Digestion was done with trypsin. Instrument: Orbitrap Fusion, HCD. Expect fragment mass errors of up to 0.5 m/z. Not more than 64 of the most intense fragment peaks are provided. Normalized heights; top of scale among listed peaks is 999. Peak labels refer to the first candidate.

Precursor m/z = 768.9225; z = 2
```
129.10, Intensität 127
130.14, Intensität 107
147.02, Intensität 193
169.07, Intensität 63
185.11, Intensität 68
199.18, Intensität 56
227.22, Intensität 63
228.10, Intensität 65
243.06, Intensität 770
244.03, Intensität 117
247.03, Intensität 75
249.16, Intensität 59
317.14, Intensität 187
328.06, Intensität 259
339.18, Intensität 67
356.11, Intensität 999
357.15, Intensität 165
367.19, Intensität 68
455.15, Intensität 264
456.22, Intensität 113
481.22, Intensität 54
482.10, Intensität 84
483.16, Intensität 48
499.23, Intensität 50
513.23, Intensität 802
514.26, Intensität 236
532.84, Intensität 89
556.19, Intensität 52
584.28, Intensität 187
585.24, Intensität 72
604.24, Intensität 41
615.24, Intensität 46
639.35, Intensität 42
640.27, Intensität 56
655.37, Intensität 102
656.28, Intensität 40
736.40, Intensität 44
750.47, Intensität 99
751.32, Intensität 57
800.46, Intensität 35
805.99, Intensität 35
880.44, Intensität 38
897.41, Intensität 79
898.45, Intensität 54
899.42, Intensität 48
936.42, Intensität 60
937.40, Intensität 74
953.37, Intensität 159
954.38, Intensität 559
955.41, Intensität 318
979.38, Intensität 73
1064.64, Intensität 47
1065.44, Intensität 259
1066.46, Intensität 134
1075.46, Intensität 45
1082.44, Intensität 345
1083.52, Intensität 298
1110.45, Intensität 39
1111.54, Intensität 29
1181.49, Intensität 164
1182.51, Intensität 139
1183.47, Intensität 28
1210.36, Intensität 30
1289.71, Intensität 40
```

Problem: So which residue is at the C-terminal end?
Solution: K, lysine.

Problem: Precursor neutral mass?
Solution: In daltons, 1535.830, from (m/z − 1.00728) × 2.

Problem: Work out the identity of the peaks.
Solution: y1-H2O at 129.10; y1 at 147.02; b2 at 243.06; y3 at 317.14; a3 at 328.06; b3 at 356.11; b3 isotope at 357.15; b4 at 455.15; y5 at 513.23; y5 isotope at 514.26; y6 at 584.28; y6 isotope at 585.24; b6 at 640.27; y7 at 655.37; y7 isotope at 656.28; y9-NH3 at 880.44; y9 at 897.41; y9 isotope at 898.45; y10-NH3 at 937.40; b9 at 953.37; y10 at 954.38; y10 isotope at 955.41; y11-NH3 at 1065.44; y11-NH3 isotope at 1066.46; y11 at 1082.44; y11 isotope at 1083.52; y12 at 1181.49; y12 isotope at 1182.51

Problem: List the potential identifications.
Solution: (ac)-AELVQGQNAAPVGIK
Confidence in the match: confident
Alternatives: -

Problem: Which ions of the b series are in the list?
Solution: b2, b3, b4, b6 and b9.